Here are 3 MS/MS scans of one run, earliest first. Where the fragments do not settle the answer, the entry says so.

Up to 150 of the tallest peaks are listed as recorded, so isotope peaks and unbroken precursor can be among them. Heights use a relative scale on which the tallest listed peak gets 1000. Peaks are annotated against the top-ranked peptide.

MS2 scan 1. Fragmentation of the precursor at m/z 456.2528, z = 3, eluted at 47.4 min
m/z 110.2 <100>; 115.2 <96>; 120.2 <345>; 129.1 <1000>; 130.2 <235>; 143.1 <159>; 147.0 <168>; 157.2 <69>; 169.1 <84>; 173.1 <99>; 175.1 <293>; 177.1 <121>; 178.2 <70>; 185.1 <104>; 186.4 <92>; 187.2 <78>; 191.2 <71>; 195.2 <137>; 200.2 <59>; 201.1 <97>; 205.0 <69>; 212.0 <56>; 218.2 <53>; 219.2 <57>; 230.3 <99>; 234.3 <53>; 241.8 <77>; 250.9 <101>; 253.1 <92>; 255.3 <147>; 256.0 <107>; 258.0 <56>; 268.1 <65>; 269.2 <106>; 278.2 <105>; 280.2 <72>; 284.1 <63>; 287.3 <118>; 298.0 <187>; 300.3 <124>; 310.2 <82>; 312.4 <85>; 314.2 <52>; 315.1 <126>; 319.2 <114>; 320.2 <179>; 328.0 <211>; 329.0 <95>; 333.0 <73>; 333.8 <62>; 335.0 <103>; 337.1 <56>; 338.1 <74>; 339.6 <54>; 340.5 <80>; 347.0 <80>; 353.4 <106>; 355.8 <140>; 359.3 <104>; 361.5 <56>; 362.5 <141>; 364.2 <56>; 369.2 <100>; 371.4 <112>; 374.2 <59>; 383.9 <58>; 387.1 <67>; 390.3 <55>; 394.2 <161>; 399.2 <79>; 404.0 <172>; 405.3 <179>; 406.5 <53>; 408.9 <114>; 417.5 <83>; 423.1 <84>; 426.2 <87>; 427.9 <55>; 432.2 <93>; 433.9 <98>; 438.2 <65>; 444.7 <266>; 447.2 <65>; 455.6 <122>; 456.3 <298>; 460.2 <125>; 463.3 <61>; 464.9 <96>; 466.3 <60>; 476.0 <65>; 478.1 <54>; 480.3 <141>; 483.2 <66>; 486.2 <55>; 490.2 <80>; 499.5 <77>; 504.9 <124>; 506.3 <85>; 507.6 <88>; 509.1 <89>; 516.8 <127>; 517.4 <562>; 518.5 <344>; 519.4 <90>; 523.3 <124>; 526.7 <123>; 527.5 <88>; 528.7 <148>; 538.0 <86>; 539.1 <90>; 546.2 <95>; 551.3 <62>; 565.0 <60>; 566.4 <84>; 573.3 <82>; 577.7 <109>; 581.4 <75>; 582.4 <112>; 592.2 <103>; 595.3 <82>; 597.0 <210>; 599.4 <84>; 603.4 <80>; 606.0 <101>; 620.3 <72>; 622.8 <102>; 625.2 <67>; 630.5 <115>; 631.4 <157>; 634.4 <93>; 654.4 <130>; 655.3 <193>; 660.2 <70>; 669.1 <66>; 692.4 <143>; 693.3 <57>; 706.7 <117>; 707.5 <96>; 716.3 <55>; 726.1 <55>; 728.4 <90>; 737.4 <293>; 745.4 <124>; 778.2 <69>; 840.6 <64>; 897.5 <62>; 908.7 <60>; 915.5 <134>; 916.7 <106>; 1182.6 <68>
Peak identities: [(175.1, "y1 +R"), (359.3, "y3 +AL"), (460.2, "y4 +T"), (517.4, "y5 +G"), (630.5, "y6 +L"), (745.4, "y7 +D"), (915.5, "y9 +GL"), (526.7, "y10^2 +H"), (606.0, "y12^2 +TG"), (315.1, "b3 +[+57.0215]-VTG"), (255.3, "b5^2 +HG"), (737.4, "b7 +LD"), (369.2, "b7^2"), (504.9, "b10^2 +LGT"), (129.1, "a1"), (597.0, "b12^2 or y12-H2O^2"), (110.2, "H immonium")]
Likeliest peptide: [+57.0215]-VTGHGLDLGTALR [tentative]

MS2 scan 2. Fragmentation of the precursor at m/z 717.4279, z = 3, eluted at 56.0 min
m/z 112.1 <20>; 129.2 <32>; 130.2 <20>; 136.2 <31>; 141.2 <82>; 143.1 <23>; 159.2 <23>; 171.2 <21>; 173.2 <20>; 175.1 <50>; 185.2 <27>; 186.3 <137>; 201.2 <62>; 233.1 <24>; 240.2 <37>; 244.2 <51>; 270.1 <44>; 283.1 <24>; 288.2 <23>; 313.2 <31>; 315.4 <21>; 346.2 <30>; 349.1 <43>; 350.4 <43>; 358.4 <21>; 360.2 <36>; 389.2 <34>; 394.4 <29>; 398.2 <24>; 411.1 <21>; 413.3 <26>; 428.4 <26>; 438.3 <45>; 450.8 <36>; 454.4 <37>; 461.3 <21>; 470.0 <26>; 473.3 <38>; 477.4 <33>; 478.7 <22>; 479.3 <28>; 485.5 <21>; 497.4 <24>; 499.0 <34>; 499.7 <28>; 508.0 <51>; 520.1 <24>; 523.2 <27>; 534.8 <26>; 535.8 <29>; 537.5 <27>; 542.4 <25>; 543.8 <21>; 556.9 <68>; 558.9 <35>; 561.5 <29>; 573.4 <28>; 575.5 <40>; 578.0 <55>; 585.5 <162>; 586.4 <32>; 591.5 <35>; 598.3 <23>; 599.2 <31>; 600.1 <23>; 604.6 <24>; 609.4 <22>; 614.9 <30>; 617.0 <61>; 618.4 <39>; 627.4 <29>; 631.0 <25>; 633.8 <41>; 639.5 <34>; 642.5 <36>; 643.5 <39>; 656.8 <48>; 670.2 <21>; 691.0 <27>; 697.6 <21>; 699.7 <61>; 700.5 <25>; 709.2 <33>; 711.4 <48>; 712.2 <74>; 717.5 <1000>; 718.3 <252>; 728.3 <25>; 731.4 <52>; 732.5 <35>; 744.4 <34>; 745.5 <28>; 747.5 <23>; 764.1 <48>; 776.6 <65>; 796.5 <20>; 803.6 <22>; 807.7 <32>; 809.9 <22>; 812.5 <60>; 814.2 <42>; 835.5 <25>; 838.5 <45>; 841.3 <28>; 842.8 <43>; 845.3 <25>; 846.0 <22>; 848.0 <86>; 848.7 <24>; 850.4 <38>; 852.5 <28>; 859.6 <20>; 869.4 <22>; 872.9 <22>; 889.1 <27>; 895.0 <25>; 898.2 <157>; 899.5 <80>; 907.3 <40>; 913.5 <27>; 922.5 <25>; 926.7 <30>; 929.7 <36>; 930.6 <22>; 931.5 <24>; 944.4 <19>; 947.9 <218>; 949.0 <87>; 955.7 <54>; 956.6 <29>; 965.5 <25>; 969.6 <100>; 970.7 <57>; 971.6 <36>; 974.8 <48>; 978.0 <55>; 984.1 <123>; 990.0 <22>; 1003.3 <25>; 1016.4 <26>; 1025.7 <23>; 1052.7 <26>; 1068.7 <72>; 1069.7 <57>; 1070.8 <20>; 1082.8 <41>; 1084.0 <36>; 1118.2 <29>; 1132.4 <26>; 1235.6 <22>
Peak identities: [(585.5, "y5"), (969.6, "y9"), (1082.8, "y10 +I"), (776.6, "y15^2"), (947.9, "y19^2"), (186.3, "b1 +[+57.0215]-K"), (358.4, "b3 +AT"), (955.7, "b10"), (1068.7, "b11 +L"), (591.5, "b12^2 +I"), (240.2, "b2-NH3"), (639.5, "b7-NH3"), (586.4, "y5 M+1"), (956.6, "b10 M+1"), (970.7, "y9 M+1"), (1069.7, "b11 M+1")]
Likeliest peptide: [+57.0215]-KATVAAGDLALIAGQKPVITR [tentative]

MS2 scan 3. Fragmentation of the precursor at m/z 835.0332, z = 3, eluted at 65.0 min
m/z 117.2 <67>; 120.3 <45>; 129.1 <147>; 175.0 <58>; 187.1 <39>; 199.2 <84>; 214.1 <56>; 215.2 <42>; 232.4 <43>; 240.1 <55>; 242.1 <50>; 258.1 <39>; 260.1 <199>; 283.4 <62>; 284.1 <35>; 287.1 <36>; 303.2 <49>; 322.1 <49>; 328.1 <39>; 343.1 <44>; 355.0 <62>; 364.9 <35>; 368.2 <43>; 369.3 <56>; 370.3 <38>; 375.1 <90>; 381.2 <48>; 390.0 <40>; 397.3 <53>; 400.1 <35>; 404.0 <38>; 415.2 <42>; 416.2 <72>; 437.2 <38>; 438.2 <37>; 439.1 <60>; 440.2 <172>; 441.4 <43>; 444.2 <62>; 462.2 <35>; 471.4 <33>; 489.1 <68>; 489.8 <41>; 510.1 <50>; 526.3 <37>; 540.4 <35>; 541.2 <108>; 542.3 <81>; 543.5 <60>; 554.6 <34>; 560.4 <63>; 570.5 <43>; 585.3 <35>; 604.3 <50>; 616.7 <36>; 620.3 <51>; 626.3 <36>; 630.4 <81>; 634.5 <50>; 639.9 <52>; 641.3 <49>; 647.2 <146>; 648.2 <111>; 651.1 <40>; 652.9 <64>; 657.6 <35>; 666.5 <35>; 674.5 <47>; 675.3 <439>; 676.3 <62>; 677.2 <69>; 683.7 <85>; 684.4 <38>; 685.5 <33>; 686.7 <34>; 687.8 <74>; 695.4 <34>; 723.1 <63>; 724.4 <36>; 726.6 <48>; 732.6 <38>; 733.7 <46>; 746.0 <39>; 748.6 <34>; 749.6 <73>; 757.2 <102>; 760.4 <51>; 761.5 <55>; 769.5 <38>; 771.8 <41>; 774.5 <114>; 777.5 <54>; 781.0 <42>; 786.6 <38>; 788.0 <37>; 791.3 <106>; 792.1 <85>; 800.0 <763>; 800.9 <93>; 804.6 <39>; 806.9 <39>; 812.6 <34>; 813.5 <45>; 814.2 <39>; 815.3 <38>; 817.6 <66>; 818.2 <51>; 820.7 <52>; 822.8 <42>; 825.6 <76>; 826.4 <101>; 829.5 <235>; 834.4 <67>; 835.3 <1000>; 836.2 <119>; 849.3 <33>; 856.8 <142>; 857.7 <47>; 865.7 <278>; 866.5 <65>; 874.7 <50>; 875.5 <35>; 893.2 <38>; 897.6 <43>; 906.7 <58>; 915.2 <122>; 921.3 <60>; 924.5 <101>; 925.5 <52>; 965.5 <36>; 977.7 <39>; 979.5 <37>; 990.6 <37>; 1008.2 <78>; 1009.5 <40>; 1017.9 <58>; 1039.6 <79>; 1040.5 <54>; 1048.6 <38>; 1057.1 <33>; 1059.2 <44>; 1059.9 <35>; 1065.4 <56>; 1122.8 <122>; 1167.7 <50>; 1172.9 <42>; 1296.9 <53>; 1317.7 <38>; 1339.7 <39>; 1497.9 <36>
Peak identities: [(462.2, "y4"), (924.5, "y8"), (1039.6, "y9 +D"), (723.1, "y12^2 +KNY"), (800.0, "y14^2 +PG"), (865.7, "y15^2 +M"), (915.2, "y16^2 +V"), (1008.2, "y17^2 +W"), (489.1, "b4"), (675.3, "b5 +W"), (774.5, "b6 +V"), (129.1, "y1-H2O"), (757.2, "b6-NH3"), (117.2, "a1"), (647.2, "a5"), (260.1, "b2 or y2"), (375.1, "b3 or y3"), (791.3, "y14-NH3^2 or y14-H2O^2"), (856.8, "y15-H2O^2 or y15-NH3^2"), (1122.8, "y19^2 or b19^2"), (676.3, "b5 M+1"), (925.5, "y8 M+1"), (1040.5, "y9 M+1")]
Likeliest peptide: [+57.0215]-SDDNWVMPGKNYDSNNFSDLK [leaning]

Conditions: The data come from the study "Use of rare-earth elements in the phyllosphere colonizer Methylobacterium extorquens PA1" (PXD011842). Derived from Methylorubrum extorquens PA1. Recorded for this sample: strain: PA1; material: bacterial cells. For digestion, trypsin was used. Instrument: Orbitrap Fusion, HCD. Fragment m/z values are accurate only to about 0.5.